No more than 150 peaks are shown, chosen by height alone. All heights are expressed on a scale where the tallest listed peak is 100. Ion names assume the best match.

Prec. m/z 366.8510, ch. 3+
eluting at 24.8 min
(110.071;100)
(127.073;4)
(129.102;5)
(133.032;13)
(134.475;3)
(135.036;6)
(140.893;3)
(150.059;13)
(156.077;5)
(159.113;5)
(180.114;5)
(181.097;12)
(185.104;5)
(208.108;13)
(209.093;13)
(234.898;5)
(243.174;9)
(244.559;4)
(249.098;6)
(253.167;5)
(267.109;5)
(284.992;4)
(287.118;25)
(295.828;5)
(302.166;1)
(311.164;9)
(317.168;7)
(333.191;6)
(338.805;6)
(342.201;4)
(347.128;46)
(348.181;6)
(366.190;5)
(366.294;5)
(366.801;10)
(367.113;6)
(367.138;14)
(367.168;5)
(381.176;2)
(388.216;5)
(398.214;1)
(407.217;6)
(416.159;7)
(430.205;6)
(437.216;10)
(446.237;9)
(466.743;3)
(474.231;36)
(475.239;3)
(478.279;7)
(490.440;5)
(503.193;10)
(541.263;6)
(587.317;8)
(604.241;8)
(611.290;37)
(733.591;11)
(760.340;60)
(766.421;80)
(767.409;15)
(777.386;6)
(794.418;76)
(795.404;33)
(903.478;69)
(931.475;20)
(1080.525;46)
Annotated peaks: y1 at 150.059; y2 at 287.118; y3 at 416.159; y4 at 503.193; y5 at 604.241; y6 at 760.340; y7²⁺ at 437.216; b2-H2O at 208.108; b2-NH3 at 209.093; b4-NH3 at 478.279; b6-H2O²⁺ at 333.191; b7-H2O at 794.418; b7-NH3 at 795.404; b8-H2O at 931.475; internal EH-H2O at 249.098; internal EH at 267.109; internal RTSE at 474.231; imm. H at 110.071
Candidate peptides:
1) QPIRTSEHM (confidence 99%)
Molecular formula: C45H75N15O15S | Calculated monoisotopic mass: 1097.5288 Da | Cleavages seen: 7 of 8 | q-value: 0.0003 | Protein match: Dolichyl-diphosphooligosaccharide--protein glycosyltransferase subunit STT3B (STT3B, Q8TCJ2) | Protein positions: 314-322 | Precursor neutral mass: 1097.531 Da | Stretches of unproven order: Q1-P2

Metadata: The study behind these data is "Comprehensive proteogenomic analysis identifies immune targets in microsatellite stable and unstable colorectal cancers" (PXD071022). Derived from Homo sapiens. The sample: material: primary tumor tissue (rectum); clinical group: rectum adenocarcinoma; extract: HLA class I peptides (W6/32 immunoprecipitation). The peptides went into the measurement without being digested by a protease. The instrument in this experiment was Orbitrap Ascend.